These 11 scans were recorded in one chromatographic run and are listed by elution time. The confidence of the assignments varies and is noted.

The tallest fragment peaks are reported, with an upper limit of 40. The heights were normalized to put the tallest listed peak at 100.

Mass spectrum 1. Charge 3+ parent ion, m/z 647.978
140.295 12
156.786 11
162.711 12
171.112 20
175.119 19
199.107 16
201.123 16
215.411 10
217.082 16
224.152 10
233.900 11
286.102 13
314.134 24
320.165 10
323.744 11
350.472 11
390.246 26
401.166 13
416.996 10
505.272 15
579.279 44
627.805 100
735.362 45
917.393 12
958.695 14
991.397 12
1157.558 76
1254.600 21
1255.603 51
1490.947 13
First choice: VSPTDSTPPSTHTEDSKR 0.90
Bonds covered: 6 of 17
Termini: one end was not made by the enzyme
Assigned peaks: 175.119 -> y1, 390.246 -> y3, 505.272 -> y4, 735.362 -> y6, 1157.558 -> y10, 579.279 -> y10^2, 1254.600 -> y11, 627.805 -> y11^2, 171.112 -> internal PT-CO, 199.107 -> internal PT, 217.082 -> internal TD, 314.134 -> internal PTD, 401.166 -> internal SPTD

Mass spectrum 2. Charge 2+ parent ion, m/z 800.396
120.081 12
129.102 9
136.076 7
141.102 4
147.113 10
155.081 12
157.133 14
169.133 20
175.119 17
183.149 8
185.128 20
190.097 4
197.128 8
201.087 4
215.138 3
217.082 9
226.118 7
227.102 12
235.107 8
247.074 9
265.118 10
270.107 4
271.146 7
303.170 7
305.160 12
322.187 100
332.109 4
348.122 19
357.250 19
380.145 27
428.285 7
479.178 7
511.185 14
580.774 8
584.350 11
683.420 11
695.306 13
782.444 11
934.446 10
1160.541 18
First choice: ATAPVPEVQEQESSK 0.60
Assigned peaks: 147.113 -> y1, 934.446 -> y8, 1160.541 -> y10, 580.774 -> y10^2, 129.102 -> y1-H2O, 303.170 -> y3-H2O, 155.081 -> b2-H2O, 226.118 -> b3-H2O

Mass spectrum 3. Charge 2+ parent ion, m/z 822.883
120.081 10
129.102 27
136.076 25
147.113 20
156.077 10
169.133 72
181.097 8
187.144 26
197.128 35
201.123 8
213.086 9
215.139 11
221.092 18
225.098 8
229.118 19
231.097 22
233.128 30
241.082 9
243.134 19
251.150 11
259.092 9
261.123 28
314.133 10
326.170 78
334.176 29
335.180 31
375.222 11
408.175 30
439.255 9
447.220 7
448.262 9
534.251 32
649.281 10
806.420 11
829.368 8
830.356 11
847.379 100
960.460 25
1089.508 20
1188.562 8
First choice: EETPVELPTDSNGEK 0.99
Bonds covered: 8 of 14
From protein: ATP-dependent RNA helicase DOB1 (MTR4, P47047)
Termini: one end was not made by the enzyme
Assigned peaks: 147.113 -> y1, 447.220 -> y4, 534.251 -> y5, 649.281 -> y6, 847.379 -> y8, 960.460 -> y9, 1089.508 -> y10, 259.092 -> b2, 129.102 -> y1-H2O, 829.368 -> y8-H2O, 830.356 -> y8-NH3, 241.082 -> b2-H2O, 231.097 -> a2, 314.133 -> internal PTD, 326.170 -> internal PVE, 439.255 -> internal PVEL

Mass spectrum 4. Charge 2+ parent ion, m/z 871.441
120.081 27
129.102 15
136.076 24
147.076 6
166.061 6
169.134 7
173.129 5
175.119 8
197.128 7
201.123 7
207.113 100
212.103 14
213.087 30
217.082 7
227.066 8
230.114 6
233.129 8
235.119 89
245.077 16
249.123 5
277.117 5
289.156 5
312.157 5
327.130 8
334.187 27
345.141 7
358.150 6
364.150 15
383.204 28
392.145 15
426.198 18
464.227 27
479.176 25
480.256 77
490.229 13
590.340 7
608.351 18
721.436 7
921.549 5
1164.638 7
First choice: SFEDVNETVIKPHVQ 0.99
Bonds covered: 9 of 14
From protein: ADP-ribosylation factor GTPase-activating protein GCS1 (GCS1, P35197)
Termini: one end was not made by the enzyme
Assigned peaks: 147.076 -> y1, 383.204 -> y3, 480.256 -> y4, 608.351 -> y5, 721.436 -> y6, 921.549 -> y8, 1164.638 -> y10, 364.150 -> b3, 479.176 -> b4, 207.113 -> a2, 173.129 -> internal TV-CO, 201.123 -> internal TV, 217.082 -> internal ED-CO, 227.066 -> internal ED-H2O, 235.119 -> internal PH, 245.077 -> internal ED, 249.123 -> internal FE-CO, 277.117 -> internal FE, 327.130 -> internal NET-H2O, 334.187 -> internal PHV, 345.141 -> internal NET, 392.145 -> internal FED, 120.081 -> imm(F)

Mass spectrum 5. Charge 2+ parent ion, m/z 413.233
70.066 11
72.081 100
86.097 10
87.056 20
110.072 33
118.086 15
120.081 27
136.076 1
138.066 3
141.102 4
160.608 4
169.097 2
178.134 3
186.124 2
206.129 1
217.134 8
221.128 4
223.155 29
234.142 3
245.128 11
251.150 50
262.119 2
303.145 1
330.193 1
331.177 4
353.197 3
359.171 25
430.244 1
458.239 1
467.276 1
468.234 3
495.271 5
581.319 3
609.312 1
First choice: HLPFNVV 0.95
Bonds covered: 4 of 6
From protein: Endoplasmic reticulum chaperone BiP (KAR2, P16474)
Termini: one end was not made by the enzyme
Assigned peaks: 118.086 -> y1, 251.150 -> b2, 495.271 -> b4, 609.312 -> b5, 330.193 -> b3-H2O, 223.155 -> a2, 467.276 -> a4, 581.319 -> a5, 217.134 -> internal PF-CO, 245.128 -> internal PF, 262.119 -> internal FN, 359.171 -> internal PFN, 458.239 -> internal PFNV, 70.066 -> imm(P), 72.081 -> imm(V), 86.097 -> imm(L/I), 87.056 -> imm(N), 110.072 -> imm(H), 120.081 -> imm(F)

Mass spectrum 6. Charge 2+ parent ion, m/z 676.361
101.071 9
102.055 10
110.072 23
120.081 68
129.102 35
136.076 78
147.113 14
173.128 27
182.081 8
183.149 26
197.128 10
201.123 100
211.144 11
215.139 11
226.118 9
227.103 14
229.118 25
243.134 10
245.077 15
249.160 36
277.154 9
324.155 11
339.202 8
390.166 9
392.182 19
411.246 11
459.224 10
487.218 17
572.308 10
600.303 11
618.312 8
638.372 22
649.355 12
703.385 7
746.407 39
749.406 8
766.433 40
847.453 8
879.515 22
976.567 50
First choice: LYDLTPPEYIK 0.95
Bonds covered: 6 of 10
From protein: Translation initiation factor eIF2B subunit delta (GCD2, P12754)
Termini: one end was not made by the enzyme
Assigned peaks: 147.113 -> y1, 649.355 -> y5, 746.407 -> y6, 847.453 -> y7, 277.154 -> b2, 392.182 -> b3, 129.102 -> y1-H2O, 249.160 -> a2, 324.155 -> internal PPE, 390.166 -> internal PEY, 487.218 -> internal PPEY, 600.303 -> internal PPEYI, 102.055 -> imm(E), 136.076 -> imm(Y)

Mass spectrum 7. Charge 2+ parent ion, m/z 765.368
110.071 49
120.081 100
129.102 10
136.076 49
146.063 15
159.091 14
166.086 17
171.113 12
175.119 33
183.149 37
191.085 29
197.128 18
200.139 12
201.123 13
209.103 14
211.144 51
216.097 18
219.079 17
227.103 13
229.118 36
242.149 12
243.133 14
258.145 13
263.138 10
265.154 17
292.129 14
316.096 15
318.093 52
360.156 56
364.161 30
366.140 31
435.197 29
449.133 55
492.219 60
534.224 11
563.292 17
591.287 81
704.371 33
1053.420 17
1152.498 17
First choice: MSDDIPEHAGVIVF 0.90
Bonds covered: 6 of 13
From protein: 60S ribosome subunit biogenesis protein NIP7 (NIP7, Q08962)
Termini: one end was not made by the enzyme
Assigned peaks: 166.086 -> y1, 265.154 -> y2, 219.079 -> b2, 449.133 -> b4, 1053.420 -> b10, 1152.498 -> b11, 316.096 -> b3-H2O, 191.085 -> a2, 318.093 -> internal SDD, 364.161 -> internal PEH, 435.197 -> internal PEHA, 492.219 -> internal PEHAG, 591.287 -> internal PEHAGV, 110.071 -> imm(H), 120.081 -> imm(F)

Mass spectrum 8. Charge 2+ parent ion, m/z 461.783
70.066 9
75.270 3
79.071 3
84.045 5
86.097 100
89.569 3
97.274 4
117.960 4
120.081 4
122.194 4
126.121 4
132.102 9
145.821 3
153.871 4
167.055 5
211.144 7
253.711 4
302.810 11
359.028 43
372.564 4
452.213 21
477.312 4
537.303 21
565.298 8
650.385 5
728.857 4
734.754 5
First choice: LPPEQILL 0.40
Assigned peaks: 132.102 -> y1, 211.144 -> b2, 565.298 -> b5, 537.303 -> a5, 452.213 -> internal PPEQ, 70.066 -> imm(P), 84.045 -> imm(E-H2O), 86.097 -> imm(L/I)

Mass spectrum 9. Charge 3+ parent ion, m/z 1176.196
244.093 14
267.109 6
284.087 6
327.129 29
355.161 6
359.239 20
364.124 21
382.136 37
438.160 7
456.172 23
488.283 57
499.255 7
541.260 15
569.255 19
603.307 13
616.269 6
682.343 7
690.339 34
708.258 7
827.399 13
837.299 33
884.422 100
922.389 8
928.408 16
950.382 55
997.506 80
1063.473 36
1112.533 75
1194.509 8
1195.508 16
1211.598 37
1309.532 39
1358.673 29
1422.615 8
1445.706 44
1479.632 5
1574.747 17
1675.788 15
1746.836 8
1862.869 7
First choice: DEHPGGDEIIMDLGGQDATESFVDIGHSDEALR selected as M+1 0.99
Bonds covered: 23 of 32
From protein: Cytochrome b5 (CYB5, P40312)
Assigned peaks: 359.239 -> y3, 488.283 -> y4, 603.307 -> y5, 690.339 -> y6, 827.399 -> y7, 884.422 -> y8, 997.506 -> y9, 499.255 -> y9^2, 1112.533 -> y10, 1211.598 -> y11, 1358.673 -> y12, 1445.706 -> y13, 1574.747 -> y14, 1675.788 -> y15, 1746.836 -> y16, 382.136 -> b3, 708.258 -> b7, 837.299 -> b8, 950.382 -> b9, 1063.473 -> b10, 1194.509 -> b11, 1309.532 -> b12, 1422.615 -> b13, 1479.632 -> b14, 364.124 -> b3-H2O, 922.389 -> a9, 244.093 -> internal QD, 267.109 -> internal EH, 327.129 -> internal PGGD, 456.172 -> internal PGGDE, 569.255 -> internal PGGDEI, 1195.508 -> b11+i

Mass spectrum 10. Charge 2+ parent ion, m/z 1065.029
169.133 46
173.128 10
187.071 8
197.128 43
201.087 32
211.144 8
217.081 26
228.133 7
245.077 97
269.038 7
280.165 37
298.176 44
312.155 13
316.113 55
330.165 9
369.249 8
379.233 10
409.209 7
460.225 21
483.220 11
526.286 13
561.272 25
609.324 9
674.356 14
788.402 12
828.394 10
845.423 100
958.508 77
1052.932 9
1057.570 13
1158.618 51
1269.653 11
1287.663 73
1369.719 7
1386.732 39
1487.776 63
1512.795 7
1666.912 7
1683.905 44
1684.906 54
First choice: DEAEPVTVETVIGNLTNNGR selected as M+1 0.99
Bonds covered: 14 of 19
From protein: S-methyl-5'-thioadenosine phosphorylase (MEU1, Q07938)
Assigned peaks: 460.225 -> y4, 561.272 -> y5, 674.356 -> y6, 788.402 -> y7, 845.423 -> y8, 958.508 -> y9, 1057.570 -> y10, 1158.618 -> y11, 1287.663 -> y12, 1386.732 -> y13, 1487.776 -> y14, 1683.905 -> y16, 245.077 -> b2, 316.113 -> b3, 828.394 -> y8-NH3, 1269.653 -> y12-H2O, 217.081 -> a2, 169.133 -> internal PV-CO, 197.128 -> internal PV, 201.087 -> internal EA, 228.133 -> internal NL, 280.165 -> internal PVT-H2O, 298.176 -> internal PVT, 312.155 -> internal TVE-H2O, 330.165 -> internal TVE, 526.286 -> internal PVTVE, 1684.906 -> y16+i

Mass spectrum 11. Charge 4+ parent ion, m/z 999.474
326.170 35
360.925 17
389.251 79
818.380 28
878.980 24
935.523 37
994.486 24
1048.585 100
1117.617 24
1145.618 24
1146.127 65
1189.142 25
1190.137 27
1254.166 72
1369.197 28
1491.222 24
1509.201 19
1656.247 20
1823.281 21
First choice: DQPIDTDDIDEDDESGHNIILN[Deamidated]IISQLRPGC[Carbamidomethyl]DLTR selected as M+1 0.50; else DQPIDTDDIDEDDESGHNIILNIISQLRPGC[Carbamidomethyl]DLTR selected as M+2 0.30; else DQPIDTDDIDEDDESGHNIILNIISQ[Deamidated]LRPGC[Carbamidomethyl]DLTR selected as M+1 0.10
The extra dalton could be deamidation or an isotope peak.
From protein: Oxysterol-binding protein homolog 6 (OSH6, Q02201)
Assigned peaks for the first candidate: 389.251 -> y3, 818.380 -> y7, 878.980 -> y15^2, 935.523 -> y16^2, 1117.617 -> y19^2, 1146.127 -> y20^2, 1254.166 -> y22^2, 1369.197 -> y24^2, 1491.222 -> y26^2, 994.486 -> y26^3

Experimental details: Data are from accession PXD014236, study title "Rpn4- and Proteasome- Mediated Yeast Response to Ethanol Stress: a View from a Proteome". This one is from Saccharomyces cerevisiae. Baker's yeast strains (wild type, RPN4 deletion, and reduced-proteasome PRE1 promoter mutant) were exposed briefly to ethanol. The proteomes were compared to see how the ubiquitin-proteasome system and Rpn4 shape the ethanol stress response. Experimental condition: medium: YPD. The enzyme used for digestion was trypsin. The experiment used Q Exactive HF as its mass spectrometer.